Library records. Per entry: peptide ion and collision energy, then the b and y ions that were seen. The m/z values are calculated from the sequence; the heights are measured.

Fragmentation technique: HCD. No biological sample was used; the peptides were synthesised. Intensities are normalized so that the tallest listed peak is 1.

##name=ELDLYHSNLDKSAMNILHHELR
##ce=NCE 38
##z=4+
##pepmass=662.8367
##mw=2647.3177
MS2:
* {175.119, 0.57} y1
* {243.134, 0.18} b2
* {277.656, 0.08} y4 2+
* {288.203, 0.54} y2
* {346.185, 0.21} y5 2+
* {358.161, 0.12} b3
* {417.246, 0.19} y3
* {554.305, 0.79} y4
* {581.811, 0.09} y9 2+
* {617.330, 0.18} y10 2+
* {660.846, 0.24} y11 2+
* {672.346, 0.20} y17 3+
* {691.363, 1.00} y5
* {724.893, 0.16} y12 2+
* {782.407, 0.14} y13 2+
* {804.448, 0.57} y6
* {895.970, 0.08} y15 2+
* {917.532, 0.16} y7
* {939.486, 0.20} y16 2+
* {1031.574, 0.23} y8
* {1085.526, 0.08} b9
* {1162.615, 0.15} y9
* {1233.652, 0.13} y10
* {1320.684, 0.15} y11
//

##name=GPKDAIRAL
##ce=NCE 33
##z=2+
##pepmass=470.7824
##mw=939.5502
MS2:
* {132.102, 0.01} y1
* {155.081, 0.23} b2
* {203.139, 0.01} y2
* {283.176, 0.05} b3
* {359.240, 0.07} y3
* {369.716, 0.05} b7 2+
* {393.745, 0.11} y7 2+
* {398.203, 0.08} b4
* {405.235, 0.03} b8 2+
* {442.272, 0.17} y8 2+
* {469.241, 0.03} b5
* {472.324, 0.10} y4
* {543.361, 0.41} y5
* {582.325, 0.02} b6
* {658.388, 1.00} y6
* {786.483, 0.54} y7
//

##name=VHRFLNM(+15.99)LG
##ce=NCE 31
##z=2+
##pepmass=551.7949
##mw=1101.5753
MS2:
* {189.123, 0.07} y2
* {237.135, 0.12} b2
* {336.159, 0.05} y3
* {384.219, 0.24} b6 2+
* {393.236, 0.06} b3
* {450.202, 0.03} y4
* {457.737, 1.00} b7 2+
* {502.261, 0.16} y8 2+
* {514.279, 0.13} b8 2+
* {540.304, 0.03} b4
* {563.286, 0.01} y5
* {653.388, 0.10} b5
* {767.431, 0.12} b6
* {866.455, 0.11} y7
* {914.466, 0.11} b7
* {1003.514, 0.01} y8
//

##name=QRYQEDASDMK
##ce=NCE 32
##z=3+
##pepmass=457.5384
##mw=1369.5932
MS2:
* {147.113, 0.52} y1
* {224.619, 0.06} b3 2+
* {240.610, 0.03} y4 2+
* {278.153, 1.00} y2
* {285.167, 0.17} b2
* {393.180, 0.26} y3
* {410.683, 0.02} b6 2+
* {448.230, 0.47} b3
* {480.212, 0.54} y4
* {551.249, 0.49} y5
* {576.289, 0.28} b4
* {621.775, 0.03} y10 2+
* {666.276, 0.47} y6
* {705.331, 0.09} b5
* {795.319, 0.14} y7
* {820.358, 0.15} b6
//

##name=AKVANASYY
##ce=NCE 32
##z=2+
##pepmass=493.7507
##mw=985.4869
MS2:
* {182.081, 1.00} y1
* {200.139, 0.12} b2
* {278.166, 0.01} b6 2+
* {299.208, 0.08} b3
* {321.682, 0.02} b7 2+
* {345.145, 0.29} y2
* {370.245, 0.06} b4
* {432.177, 0.01} y3
* {484.288, 0.06} b5
* {555.325, 0.14} b6
* {642.357, 0.28} b7
* {805.420, 0.14} b8
//

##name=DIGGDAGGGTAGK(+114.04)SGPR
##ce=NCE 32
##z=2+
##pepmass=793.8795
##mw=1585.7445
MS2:
* {175.119, 0.02} y1
* {229.118, 0.20} b2
* {272.172, 0.07} y2
* {286.140, 0.06} b3
* {329.193, 0.15} y3
* {343.161, 0.08} b4
* {416.225, 0.24} y4
* {444.238, 0.01} y8 2+
* {458.188, 0.09} b5
* {472.749, 0.03} y9 2+
* {529.225, 0.08} b6
* {529.771, 0.11} y11 2+
* {565.289, 0.10} y12 2+
* {586.247, 0.04} b7
* {622.803, 0.08} y13 2+
* {643.268, 0.03} b8
* {651.313, 0.09} y14 2+
* {658.363, 0.09} y5
* {679.824, 0.29} y15 2+
* {700.290, 0.02} b9
* {715.385, 0.40} y6
* {736.366, 0.03} y16 2+
* {786.422, 0.36} y7
* {801.337, 0.02} b10
* {872.374, 0.02} b11
* {887.469, 0.21} y8
* {944.491, 0.33} y9
* {1001.512, 0.48} y10
* {1058.534, 1.00} y11
* {1129.571, 0.38} y12
* {1171.534, 0.01} b13
* {1244.598, 0.12} y13
* {1301.619, 0.08} y14
* {1358.641, 0.25} y15
//

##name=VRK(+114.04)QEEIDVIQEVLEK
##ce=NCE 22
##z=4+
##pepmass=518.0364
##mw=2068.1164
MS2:
* {147.113, 0.02} y1
* {276.155, 0.02} y2
* {373.208, 0.06} y6 2+
* {389.239, 0.06} y3
* {429.750, 0.04} y7 2+
* {442.245, 0.02} b10 3+
* {484.932, 0.01} b11 3+
* {488.308, 0.06} y4
* {499.275, 0.03} b7 2+
* {527.946, 0.01} b12 3+
* {556.788, 0.25} b8 2+
* {593.340, 0.02} y10 2+
* {606.323, 1.00} b9 2+
* {617.350, 0.20} y5
* {662.865, 0.18} b10 2+
* {726.894, 0.04} b11 2+
* {745.409, 0.37} y6
* {791.415, 0.05} b12 2+
* {840.949, 0.01} b13 2+
* {858.493, 0.02} y7
//

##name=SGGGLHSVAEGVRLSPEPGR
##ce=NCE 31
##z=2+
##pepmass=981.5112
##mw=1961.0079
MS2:
* {175.119, 0.18} y1
* {329.193, 1.00} y3
* {509.247, 0.13} b6
* {555.289, 0.13} y5
* {596.279, 0.08} b7
* {642.321, 0.07} y6
* {695.347, 0.10} b8
* {727.392, 0.04} y14 2+
* {755.405, 0.09} y7
* {766.384, 0.09} b9
* {795.921, 0.11} y15 2+
* {894.455, 0.04} b19 2+
* {895.427, 0.20} b10
* {911.506, 0.08} y8
* {1067.596, 0.19} y10
* {1207.618, 0.10} b13
* {1267.675, 0.04} y12
* {1633.829, 0.42} b17
//

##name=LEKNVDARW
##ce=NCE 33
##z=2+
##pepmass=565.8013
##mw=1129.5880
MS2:
* {205.097, 0.03} y1
* {243.134, 0.14} b2
* {361.198, 0.03} y2
* {371.229, 0.03} b3
* {432.235, 0.71} y3
* {444.738, 0.57} y7 2+
* {463.756, 0.03} b8 2+
* {485.272, 0.11} b4
* {509.259, 0.13} y8 2+
* {547.262, 0.35} y4
* {584.340, 0.03} b5
* {646.331, 0.33} y5
* {699.367, 0.06} b6
* {760.374, 1.00} y6
* {888.469, 0.47} y7
* {1017.511, 0.10} y8
//